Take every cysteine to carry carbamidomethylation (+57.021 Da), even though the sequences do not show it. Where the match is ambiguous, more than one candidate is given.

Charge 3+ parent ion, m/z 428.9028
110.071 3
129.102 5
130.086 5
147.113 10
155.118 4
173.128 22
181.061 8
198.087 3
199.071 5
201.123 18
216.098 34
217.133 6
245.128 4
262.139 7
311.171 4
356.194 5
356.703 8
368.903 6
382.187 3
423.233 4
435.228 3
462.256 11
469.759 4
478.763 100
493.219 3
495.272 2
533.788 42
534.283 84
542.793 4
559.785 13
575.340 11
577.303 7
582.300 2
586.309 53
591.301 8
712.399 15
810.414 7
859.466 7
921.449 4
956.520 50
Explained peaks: y8²⁺ 478.763 | y9-NH3²⁺ 534.283 | y10²⁺ 586.309 | y8 956.520 | y9-H2O²⁺ 533.788 | SQ internal 216.098 | a2 173.128 | b2 201.123 | y6 712.399 | y4 462.256 | y5 575.340 | y1 147.113 | y6²⁺ 356.703 | y7 859.466 | y2 262.139 | y10-H2O²⁺ 577.303 | PF-CO internal 217.133 | y1-NH3 130.086 | y1-H2O 129.102 | y8-H2O²⁺ 469.759 | b3-H2O 311.171 | PF internal 245.128 | y9²⁺ 542.793 | PFH internal 382.187 | SQ-H2O internal 198.087 | Imm-H 110.071 | PFHL internal 495.272 | PFHLS internal 582.300
Likeliest peptide: LSQPFHLSLDK 99%
PTMs: none | Chemical formula: C59H93N15O17 | Residues the ladder does not order: S8-L9

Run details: Conditions of this sample: run type: standard. Fragmentation method: HCD. The sample consists of synthetic peptides.